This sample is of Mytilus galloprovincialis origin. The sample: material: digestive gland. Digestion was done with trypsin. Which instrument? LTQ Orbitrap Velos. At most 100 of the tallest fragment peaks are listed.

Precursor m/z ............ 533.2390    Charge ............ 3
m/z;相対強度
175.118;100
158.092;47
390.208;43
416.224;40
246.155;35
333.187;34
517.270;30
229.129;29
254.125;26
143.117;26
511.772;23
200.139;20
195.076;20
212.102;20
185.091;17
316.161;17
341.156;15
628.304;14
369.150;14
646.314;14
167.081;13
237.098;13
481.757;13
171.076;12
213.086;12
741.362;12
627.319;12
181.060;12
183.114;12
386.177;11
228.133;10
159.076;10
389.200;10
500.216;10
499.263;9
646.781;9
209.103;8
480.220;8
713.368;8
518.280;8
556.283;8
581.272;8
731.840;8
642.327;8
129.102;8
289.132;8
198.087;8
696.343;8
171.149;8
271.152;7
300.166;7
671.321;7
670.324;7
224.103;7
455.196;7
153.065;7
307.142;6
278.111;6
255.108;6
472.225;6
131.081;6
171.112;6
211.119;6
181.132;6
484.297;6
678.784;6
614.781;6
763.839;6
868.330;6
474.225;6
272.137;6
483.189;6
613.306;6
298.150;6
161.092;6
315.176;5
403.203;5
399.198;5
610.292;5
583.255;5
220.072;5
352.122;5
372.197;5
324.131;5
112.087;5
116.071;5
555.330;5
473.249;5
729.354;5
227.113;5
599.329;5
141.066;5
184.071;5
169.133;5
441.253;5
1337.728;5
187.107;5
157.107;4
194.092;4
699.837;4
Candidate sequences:
1. AGLNRDNM(+15.99)ETM(+15.99)SAR (99%)
PTMs: oxidation on M8 and oxidation on M11
Elemental formula: C60H104N22O25S2
Theoretical neutral mass: 1596.6984 Da
Explained intensity: 41%
Bonds covered: 9 of 13
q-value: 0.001
Protein: Uncharacterized protein (MGAL_10B077567, A0A8B6HIW0)
Protein positions: 323-336
Species: Mytilus galloprovincialis
Order not fixed by the main ion series: G2-L3, N4-D6, M8-E9
Ions assigned: 112.09: imm(R-17), 157.11: y1-18, 158.09: y1-17, 175.12: y1, 229.13: y2-17, 246.16: y2, 315.18: y3-18, 316.16: y3-17, 333.19: y3, 386.18: internal NRD, 416.22: y4-64, 441.25: internal GLNR, 480.22: y4, 499.26: internal LNRD, 500.22: b9-18(2+), 517.27: y5-64, 581.27: y5, 610.29: b6-17, 627.32: b6, 646.31: y6-64, 646.78: y11-64(2+), 678.78: y11(2+), 713.37: a7, 731.84: y13-64(2+), 741.36: b7, 763.84: y13(2+)